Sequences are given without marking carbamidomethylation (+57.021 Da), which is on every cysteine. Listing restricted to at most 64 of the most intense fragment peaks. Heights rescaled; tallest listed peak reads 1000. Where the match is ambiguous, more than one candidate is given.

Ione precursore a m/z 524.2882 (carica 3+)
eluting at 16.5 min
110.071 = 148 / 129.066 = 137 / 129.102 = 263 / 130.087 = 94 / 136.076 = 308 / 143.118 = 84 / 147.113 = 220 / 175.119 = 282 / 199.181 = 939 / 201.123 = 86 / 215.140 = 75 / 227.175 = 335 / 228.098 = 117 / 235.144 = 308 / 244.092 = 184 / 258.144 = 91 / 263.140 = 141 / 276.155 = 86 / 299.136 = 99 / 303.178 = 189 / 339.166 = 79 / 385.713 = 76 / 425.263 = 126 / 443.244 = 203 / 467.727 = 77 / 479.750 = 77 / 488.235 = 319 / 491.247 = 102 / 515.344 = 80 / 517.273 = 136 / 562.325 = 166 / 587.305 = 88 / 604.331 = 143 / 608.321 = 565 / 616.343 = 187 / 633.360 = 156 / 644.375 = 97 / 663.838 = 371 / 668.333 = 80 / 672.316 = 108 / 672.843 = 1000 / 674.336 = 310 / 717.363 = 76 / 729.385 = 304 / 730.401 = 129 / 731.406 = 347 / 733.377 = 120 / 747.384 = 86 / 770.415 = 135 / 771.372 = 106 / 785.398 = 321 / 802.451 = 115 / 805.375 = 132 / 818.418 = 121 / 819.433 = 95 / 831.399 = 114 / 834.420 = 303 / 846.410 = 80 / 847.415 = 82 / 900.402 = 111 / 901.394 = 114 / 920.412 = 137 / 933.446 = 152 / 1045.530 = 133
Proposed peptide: LLEGISSTHAHHLR [0.99]
Monoisotopic mass: 1569.8376 Da
Mass error: +3.3 ppm
Bond coverage: 10 of 13
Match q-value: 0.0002
Protein: Endophilin-B1 (Sh3glb1, Q9JK48)
Residues: 212-225
Neutral mass: 1569.843 Da
Specificity: one end was not made by the enzyme
Order not fixed by the main ion series: G4-I5, S7-T8, H12-L13
Annotation: y12++ at 672.843, a2 at 199.181, y11++ at 608.321, y12-H2O++ at 663.838, b2 at 227.175, y13++ at 729.385, y1 at 175.119, y4 at 562.325, y5 at 633.360, immonium H at 110.071, y6 at 770.415, y9 at 1045.530, y3 at 425.263, internal-GIS at 258.144, internal-IS at 201.123, y8++ at 479.750, y6++ at 385.713

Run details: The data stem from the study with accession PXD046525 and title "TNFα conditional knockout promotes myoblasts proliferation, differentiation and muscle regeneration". The sample material stems from Mus musculus. Experimental condition: material: primary myoblasts; genotype: floxed control (Tnf flox); time: 2 days differentiation; extract: cytoplasmic protein fraction. Proteolysis was carried out with trypsin. Instrument: Orbitrap Exploris 480; fragmentation: HCD.